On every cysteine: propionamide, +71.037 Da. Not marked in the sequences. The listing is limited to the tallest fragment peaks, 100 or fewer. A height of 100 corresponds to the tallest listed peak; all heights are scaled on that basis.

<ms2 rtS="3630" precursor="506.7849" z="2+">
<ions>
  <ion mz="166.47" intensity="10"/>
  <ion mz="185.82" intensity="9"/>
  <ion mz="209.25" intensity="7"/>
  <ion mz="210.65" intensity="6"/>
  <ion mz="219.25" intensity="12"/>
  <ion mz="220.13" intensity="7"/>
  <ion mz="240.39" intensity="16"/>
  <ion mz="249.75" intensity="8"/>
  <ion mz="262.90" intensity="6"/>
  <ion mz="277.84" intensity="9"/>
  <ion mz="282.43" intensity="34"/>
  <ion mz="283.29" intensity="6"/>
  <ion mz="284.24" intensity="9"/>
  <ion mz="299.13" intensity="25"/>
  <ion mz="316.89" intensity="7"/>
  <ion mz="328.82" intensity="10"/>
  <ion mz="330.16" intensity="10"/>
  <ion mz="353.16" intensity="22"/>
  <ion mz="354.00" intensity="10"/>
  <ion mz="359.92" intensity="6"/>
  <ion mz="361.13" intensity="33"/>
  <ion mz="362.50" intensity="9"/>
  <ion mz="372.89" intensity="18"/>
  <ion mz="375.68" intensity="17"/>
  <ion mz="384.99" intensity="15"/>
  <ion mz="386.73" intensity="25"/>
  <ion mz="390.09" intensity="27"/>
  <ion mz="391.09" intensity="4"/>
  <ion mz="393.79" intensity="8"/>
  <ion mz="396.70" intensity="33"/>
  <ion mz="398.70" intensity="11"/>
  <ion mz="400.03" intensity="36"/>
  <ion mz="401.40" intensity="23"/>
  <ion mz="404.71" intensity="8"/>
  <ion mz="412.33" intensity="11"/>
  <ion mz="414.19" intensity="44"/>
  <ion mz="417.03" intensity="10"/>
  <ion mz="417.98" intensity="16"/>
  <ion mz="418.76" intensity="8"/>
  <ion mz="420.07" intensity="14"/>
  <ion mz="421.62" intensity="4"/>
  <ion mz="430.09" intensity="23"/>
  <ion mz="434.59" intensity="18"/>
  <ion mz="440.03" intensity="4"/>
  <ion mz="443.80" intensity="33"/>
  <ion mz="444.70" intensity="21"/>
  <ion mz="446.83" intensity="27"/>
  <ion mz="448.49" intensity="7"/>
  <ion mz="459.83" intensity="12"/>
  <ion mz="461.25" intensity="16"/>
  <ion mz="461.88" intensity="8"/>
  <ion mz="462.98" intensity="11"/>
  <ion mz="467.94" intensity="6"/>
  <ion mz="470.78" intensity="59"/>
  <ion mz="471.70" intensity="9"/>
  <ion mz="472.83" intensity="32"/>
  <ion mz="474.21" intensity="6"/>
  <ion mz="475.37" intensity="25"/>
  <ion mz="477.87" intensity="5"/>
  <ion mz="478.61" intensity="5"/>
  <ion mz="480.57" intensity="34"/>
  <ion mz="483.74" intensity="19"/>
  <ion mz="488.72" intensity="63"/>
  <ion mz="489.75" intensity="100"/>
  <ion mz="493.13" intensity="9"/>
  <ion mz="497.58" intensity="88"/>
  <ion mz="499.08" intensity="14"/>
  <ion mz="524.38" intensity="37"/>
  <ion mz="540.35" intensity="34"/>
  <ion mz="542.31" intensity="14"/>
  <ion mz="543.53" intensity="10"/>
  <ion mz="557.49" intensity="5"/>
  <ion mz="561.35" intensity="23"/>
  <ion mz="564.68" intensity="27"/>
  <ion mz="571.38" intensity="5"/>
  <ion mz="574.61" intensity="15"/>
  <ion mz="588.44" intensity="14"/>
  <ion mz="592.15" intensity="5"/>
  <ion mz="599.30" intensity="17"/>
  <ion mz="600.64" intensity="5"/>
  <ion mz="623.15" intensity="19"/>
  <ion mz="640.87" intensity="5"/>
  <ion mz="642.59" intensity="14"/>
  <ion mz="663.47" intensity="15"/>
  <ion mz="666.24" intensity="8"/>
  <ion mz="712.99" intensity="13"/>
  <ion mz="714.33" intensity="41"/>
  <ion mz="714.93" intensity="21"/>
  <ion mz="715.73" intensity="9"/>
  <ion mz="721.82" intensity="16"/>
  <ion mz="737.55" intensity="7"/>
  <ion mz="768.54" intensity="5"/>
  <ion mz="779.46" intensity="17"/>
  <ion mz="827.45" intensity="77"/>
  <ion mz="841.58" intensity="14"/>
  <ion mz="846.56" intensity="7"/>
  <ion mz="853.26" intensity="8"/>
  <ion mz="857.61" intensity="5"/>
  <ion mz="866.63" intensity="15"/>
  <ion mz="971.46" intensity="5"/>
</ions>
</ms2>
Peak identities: 599.30 = y5 | 714.33 = y6 | 827.45 = y7 | 299.13 = b3 | 414.19 = b4 | 737.55 = b7 | 493.13 = b5-H2O | 497.58 = parent-H2O^2
Shortlist:
* ANLDPILEK (confidence 0.95)
Formula: C45H77N11O15 | Precursor error: -4.7 ppm | Explained intensity: 17% | Backbone bonds with an ion: 4 of 8 | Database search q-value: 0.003 | Protein match: Acetate--CoA ligase (acs, A0ABQ0E5F7) | Protein positions: 210-218 | Observed mass: 1011.555 Da | Residues whose order the peaks leave open: A1-N2, P5-L7, E8-K9

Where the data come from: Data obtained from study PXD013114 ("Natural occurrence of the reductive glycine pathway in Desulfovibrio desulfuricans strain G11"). The sample is from Desulfovibrio falkowii. Tests whether Desulfovibrio desulfuricans strain G11 fixes CO2 through the reductive glycine pathway. Label-free proteomes of cells grown autotrophically (H2/CO2/sulphate) were compared with cells grown heterotrophically with added acetate (acetate/H2/CO2/sulphate), in biological replicates; only two heterotrophic runs are in this set. Conditions of this sample: strain: G11 (DSM 7057); material: cells; medium: heterotrophic (acetate/H2/CO2/sulphate); time: late exponential phase. Digestion was done with trypsin. The spectra come from LTQ Orbitrap, and fragmentation was by CID. Fragments were measured at unit resolution, so match them within 0.5 m/z.